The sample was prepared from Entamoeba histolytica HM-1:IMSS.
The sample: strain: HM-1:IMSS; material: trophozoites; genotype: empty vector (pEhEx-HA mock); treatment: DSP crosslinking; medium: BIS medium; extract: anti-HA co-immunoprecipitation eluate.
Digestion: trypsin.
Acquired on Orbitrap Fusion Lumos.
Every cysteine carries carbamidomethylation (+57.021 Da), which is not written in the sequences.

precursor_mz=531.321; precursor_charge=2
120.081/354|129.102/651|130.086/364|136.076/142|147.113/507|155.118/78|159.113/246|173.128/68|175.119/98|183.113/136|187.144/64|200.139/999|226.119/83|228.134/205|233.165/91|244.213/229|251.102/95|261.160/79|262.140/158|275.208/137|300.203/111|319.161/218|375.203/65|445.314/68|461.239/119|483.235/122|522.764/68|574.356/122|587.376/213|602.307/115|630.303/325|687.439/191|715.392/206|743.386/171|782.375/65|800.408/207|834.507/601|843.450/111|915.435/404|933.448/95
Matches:
#1 NIFIEAVKK, 99%
Calculated monoisotopic mass: 1060.6281 Da | Share of listed intensity explained: 54% | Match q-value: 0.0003 | Protein's organism: Entamoeba histolytica | Neutral mass: 1060.627 Da
Peak assignments:
120.081/354 Imm-F|129.102/651 y1-H2O|130.086/364 y1-NH3|136.076/142 unassigned|147.113/507 y1|155.118/78 unassigned|159.113/246 unassigned|173.128/68 unassigned|175.119/98 unassigned|183.113/136 unassigned|187.144/64 unassigned|200.139/999 a2|226.119/83 unassigned|228.134/205 b2|233.165/91 internal IF-CO|244.213/229 unassigned|251.102/95 unassigned|261.160/79 internal IF|262.140/158 unassigned|275.208/137 y2|300.203/111 unassigned|319.161/218 unassigned|375.203/65 b3|445.314/68 y4|461.239/119 internal FIEA|483.235/122 unassigned|522.764/68 unassigned|574.356/122 y5|587.376/213 unassigned|602.307/115 unassigned|630.303/325 unassigned|687.439/191 y6|715.392/206 unassigned|743.386/171 unassigned|782.375/65 unassigned|800.408/207 unassigned|834.507/601 y7|843.450/111 unassigned|915.435/404 unassigned|933.448/95 unassigned
Probable second peptide in the scan: RYYFLGDK [z=2] - y2 (262.14), y3 (319.16), b3 (483.24), b4 (630.30), b5 (743.39), b6 (800.41), b7 (915.44)